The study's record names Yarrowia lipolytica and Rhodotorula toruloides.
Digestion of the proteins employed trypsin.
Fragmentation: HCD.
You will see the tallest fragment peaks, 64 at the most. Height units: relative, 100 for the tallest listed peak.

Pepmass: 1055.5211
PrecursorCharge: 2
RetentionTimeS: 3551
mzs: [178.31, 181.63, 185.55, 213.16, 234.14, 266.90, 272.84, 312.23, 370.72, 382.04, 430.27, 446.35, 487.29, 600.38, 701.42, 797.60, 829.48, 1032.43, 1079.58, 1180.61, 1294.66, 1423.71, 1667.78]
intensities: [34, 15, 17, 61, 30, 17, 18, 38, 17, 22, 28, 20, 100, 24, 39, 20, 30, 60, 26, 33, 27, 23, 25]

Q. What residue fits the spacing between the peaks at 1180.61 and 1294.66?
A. The gap is 114.05, which matches asparagine (N), residue mass 114.04.

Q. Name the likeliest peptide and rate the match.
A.
1. LVVMEDENTSYQTIGPVSK, probability 0.99

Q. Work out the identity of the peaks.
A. 487.29 = y5, 213.16 = b2, 701.42 = y7, 312.23 = b3, 1180.61 = y11, 234.14 = y2, 829.48 = y8, 430.27 = y4, 1294.66 = y12, 1079.58 = y10, 1667.78 = y15, 1423.71 = y13

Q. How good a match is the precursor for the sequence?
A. That is an error of -1.1 ppm, since the calculated m/z is 1055.5223.

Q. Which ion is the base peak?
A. m/z 487.29 corresponds to y5, i.e. the last 5 residues (GPVSK), charge 1+.

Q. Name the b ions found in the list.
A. b2 and b3.

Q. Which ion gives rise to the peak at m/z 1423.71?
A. The peak at m/z 1423.71 comes from y13, that is, the last 13 residues (ENTSYQTIGPVSK), charge 1+.